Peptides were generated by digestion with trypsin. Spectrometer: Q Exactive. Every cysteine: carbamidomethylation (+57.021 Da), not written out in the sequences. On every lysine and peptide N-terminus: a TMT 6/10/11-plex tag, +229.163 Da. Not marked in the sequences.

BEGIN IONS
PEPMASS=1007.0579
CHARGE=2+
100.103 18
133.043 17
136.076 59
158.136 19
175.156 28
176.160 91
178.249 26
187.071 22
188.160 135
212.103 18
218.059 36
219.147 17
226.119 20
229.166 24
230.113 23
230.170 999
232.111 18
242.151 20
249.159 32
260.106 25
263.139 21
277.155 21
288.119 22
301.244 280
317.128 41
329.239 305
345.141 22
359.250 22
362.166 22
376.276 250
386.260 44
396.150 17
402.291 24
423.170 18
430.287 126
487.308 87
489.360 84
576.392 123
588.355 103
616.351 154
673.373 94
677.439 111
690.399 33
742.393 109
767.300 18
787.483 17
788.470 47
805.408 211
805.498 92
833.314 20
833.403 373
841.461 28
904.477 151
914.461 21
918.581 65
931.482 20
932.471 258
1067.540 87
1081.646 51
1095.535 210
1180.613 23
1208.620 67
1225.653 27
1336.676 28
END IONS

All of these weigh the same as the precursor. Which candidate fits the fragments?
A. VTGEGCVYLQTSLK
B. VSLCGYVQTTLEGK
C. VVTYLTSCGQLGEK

Answer: A
Matches among the b and y ions: 17 for A, 2 for B and 4 for C.

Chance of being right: 0.99
Labelled peaks: 376.276: y1+ +K | 489.360: y2+ +L | 576.392: y3+ +S | 677.439: y4+ +T | 805.498: y5+ +Q | 918.581: y6+ +L | 1081.646: y7+ +Y | 329.239: b1+ +V | 430.287: b2+ +T | 487.308: b3+ +G | 616.351: b4+ +E | 673.373: b5+ +G | 833.403: b6+ +C | 932.471: b7+ +V | 1095.535: b8+ +Y | 1208.620: b9+ +L | 1336.676: b10+ +Q | 359.250: y1-NH3+ | 787.483: y5-H2O+ | 788.470: y5-NH3+ | 914.461: b7-H2O+ | 301.244: a1+ | 402.291: a2+ | 588.355: a4+ | 805.408: a6+ | 904.477: a7+ | 1067.540: a8+ | 187.071: internal GE | 212.103: internal QT-H2O | 218.059: internal GC | 230.113: internal QT | 232.111: internal CV-CO | 242.151: internal LQ | 249.159: internal YL-CO | 260.106: internal CV | 263.139: internal VY | 277.155: internal YL | 288.119: internal TGE | 317.128: internal GCV | 345.141: internal TGEG | 423.170: internal CVY | 133.043: immonium C(cam) | 136.076: immonium Y | 230.170: intact tag